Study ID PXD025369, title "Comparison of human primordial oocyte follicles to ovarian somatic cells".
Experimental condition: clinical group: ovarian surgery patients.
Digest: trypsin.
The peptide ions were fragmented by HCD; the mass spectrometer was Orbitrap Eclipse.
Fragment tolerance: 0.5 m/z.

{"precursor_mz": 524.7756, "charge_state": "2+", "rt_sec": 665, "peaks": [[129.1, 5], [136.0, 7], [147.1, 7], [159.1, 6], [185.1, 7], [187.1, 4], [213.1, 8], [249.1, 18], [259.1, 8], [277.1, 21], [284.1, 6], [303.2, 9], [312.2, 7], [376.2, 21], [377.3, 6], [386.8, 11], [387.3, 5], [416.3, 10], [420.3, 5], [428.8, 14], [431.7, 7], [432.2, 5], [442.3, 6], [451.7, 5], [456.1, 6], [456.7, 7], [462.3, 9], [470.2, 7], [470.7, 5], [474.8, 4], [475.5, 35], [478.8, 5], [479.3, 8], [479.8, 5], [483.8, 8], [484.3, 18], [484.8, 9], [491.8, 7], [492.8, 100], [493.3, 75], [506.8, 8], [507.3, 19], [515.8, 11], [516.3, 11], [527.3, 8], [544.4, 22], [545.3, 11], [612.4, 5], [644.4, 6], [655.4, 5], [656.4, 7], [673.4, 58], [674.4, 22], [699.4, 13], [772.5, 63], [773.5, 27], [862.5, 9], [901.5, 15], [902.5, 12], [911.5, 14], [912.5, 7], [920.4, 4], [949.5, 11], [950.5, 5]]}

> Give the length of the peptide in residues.
The peptide is 8 residues long.

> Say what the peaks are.
y1 +K	147.1
y2 +R	303.2
y3 +L	416.3
y4 +Q	544.4
y5 +E	673.4
y6 +V	772.5
y6²⁺	386.8
y7 +E	901.5
b2 +M(ox)E	277.1
b3 +V	376.2
b7	902.5
y1-H2O	129.1
y4-NH3	527.3
y5-H2O	655.4
y5-NH3	656.4
b2-H2O	259.1
a2	249.1
prec-H2O²⁺	515.8
b3 isotope	377.3
y5 isotope	674.4
y6 isotope	773.5

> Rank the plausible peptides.
M(ox)EVEQLRK [very strong]

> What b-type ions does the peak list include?
b2, b3 and b7.

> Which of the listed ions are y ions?
y1, y2, y3, y4, y5, y6 and y7.